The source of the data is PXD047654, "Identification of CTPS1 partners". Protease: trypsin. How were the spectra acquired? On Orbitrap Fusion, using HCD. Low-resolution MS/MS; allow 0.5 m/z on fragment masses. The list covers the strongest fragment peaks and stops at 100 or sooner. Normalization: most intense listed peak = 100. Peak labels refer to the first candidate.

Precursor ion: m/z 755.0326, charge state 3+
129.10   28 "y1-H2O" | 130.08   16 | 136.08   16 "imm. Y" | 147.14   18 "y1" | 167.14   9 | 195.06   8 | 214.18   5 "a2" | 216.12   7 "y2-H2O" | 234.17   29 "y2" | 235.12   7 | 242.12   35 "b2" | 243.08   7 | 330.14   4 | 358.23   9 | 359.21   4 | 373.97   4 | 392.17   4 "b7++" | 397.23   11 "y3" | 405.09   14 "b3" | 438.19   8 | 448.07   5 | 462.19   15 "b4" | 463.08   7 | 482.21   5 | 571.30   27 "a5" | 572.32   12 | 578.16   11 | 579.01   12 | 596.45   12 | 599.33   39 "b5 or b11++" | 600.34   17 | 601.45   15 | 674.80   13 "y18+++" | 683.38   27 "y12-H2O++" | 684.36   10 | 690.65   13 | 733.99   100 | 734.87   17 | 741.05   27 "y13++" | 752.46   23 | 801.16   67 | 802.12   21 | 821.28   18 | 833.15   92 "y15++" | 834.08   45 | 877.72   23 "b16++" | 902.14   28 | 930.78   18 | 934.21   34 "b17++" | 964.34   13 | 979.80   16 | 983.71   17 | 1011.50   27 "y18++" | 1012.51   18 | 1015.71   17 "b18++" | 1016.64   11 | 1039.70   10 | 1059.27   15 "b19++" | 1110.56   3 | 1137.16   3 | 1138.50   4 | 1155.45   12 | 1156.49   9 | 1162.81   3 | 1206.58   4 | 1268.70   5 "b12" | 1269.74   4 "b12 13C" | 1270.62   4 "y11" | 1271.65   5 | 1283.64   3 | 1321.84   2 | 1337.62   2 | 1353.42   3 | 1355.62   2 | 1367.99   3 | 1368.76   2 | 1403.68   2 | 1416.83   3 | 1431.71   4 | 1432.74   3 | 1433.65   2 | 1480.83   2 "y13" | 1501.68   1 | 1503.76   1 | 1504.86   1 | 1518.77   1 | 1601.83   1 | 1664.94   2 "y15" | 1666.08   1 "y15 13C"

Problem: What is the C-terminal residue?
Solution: Lysine (K).

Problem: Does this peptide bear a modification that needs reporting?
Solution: Yes, the peptide carries acetylation on the N-terminus and oxidation on M11.

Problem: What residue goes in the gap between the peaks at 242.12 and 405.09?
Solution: The two peaks differ by 162.97; this matches tyrosine (Y), residue mass 163.06.

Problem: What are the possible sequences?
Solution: [Acetyl]-AQYGHPSPLGM[Oxidation]AAREELYSK
Est. probability: 0.99